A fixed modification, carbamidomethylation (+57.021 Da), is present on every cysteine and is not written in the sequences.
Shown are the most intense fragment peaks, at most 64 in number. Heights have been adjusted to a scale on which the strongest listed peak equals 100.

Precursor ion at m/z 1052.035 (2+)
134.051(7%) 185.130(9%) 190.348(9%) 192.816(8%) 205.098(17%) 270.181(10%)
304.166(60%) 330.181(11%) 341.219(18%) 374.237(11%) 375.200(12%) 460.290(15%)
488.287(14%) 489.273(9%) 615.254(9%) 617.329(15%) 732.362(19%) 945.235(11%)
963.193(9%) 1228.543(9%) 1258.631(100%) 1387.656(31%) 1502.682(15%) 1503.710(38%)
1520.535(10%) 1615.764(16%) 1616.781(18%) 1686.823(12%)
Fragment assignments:
ion	m/z
y3	374.237
y4	489.273
y5	617.329
y6	732.362
y12	1387.656
y13	1502.682
y14	1615.764
y15	1686.823
b2	205.098
b3	304.166
b5	488.287
b12	1258.631
a5	460.290
internal LA	185.130
internal GVL	270.181
internal GVLA	341.219
Best hit: FGVLALDEPTTNLDQDNIK, 99%
Formula: C92H147N23O33
Theoretical neutral mass: 2102.0532 Da
Share of listed intensity explained: 71%

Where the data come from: The study covers Spodoptera frugiperda and Trichoplusia ni. Sample conditions: strain: High Five; material: cells; extract: tryptic peptides, high pH reversed-phase prefractionated; method: MaxQuant Andromeda peak list, HCD FTMS. Protease used: trypsin. The software merged each recognised isotope cluster into one peak at charge 1.